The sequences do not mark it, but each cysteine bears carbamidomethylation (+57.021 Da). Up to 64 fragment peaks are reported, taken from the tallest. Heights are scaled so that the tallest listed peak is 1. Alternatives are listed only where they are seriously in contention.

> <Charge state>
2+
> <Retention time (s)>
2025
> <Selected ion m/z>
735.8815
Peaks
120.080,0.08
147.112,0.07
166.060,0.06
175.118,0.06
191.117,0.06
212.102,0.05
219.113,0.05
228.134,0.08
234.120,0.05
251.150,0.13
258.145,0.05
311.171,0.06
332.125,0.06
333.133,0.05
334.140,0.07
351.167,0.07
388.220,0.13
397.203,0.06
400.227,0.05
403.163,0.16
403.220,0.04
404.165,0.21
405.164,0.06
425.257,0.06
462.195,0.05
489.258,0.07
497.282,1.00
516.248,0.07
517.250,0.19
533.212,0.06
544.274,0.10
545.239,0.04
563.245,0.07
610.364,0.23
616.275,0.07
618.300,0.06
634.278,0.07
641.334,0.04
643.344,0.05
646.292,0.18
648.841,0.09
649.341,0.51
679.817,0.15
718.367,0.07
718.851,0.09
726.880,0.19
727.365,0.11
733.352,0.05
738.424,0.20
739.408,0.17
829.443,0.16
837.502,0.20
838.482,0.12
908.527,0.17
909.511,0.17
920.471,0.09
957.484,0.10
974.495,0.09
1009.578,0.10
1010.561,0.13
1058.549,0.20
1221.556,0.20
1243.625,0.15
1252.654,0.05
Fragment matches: 120.080: imm. F, 175.118: y1, 191.117: a2, 219.113: b2, 334.140: b3, 400.227: y3, 462.195: b4, 497.282: y4, 545.239: b5-H2O, 563.245: b5, 610.364: y5, 616.275: b6-H2O, 634.278: b6, 726.880: precursor-H2O++, 727.365: precursor-NH3++, 733.352: b7, 738.424: y6, 837.502: y7, 908.527: y8, 957.484: b9-NH3, 974.495: b9, 1009.578: y9, 1252.654: y11
Match: FADQTAVQLPPQR
Reliability: 0.90
Formula: C65H103N19O20
Monoisotopic mass: 1469.7627 Da
Intensity explained: 41%
Looks chimeric with: INGQTQSVVFSYK [z=2] - 147.112: y1, 228.134: b2, 544.274: y4, 643.344: y5, 829.443: y7, 1058.549: y9, 1243.625: y11

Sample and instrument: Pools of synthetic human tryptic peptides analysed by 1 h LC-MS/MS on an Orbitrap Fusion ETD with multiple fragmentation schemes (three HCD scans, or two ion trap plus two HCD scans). Conditions of this sample: run type: standard. These are HCD spectra. Source: synthetic peptides.